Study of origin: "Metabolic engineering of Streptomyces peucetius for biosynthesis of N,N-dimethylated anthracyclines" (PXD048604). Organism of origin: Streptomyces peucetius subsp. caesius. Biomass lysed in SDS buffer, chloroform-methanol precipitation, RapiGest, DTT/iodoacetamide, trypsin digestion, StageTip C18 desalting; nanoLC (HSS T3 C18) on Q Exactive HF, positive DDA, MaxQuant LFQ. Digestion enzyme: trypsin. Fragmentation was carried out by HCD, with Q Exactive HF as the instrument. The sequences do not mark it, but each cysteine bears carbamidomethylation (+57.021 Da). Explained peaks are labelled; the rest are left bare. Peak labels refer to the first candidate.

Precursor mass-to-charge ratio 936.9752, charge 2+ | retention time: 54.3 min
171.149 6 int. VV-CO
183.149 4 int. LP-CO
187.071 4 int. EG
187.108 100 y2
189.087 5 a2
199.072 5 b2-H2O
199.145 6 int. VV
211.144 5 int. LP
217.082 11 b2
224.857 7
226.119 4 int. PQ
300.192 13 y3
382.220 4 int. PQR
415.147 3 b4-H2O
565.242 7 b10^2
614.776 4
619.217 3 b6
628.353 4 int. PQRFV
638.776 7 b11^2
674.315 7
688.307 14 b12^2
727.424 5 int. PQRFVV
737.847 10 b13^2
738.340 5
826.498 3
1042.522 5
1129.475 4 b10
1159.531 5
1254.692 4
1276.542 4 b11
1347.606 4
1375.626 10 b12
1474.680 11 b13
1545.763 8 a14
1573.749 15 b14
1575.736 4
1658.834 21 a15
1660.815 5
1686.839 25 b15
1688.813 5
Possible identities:
1) SESEGEEPQRFVVVLPA (prob. 99%)
PTMs: none; Molecular formula: C82H129N21O29; Calculated monoisotopic mass: 1871.9265 Da; Error: +5.0 ppm; Taxon: Streptomyces peucetius; Observed mass: 1871.936 Da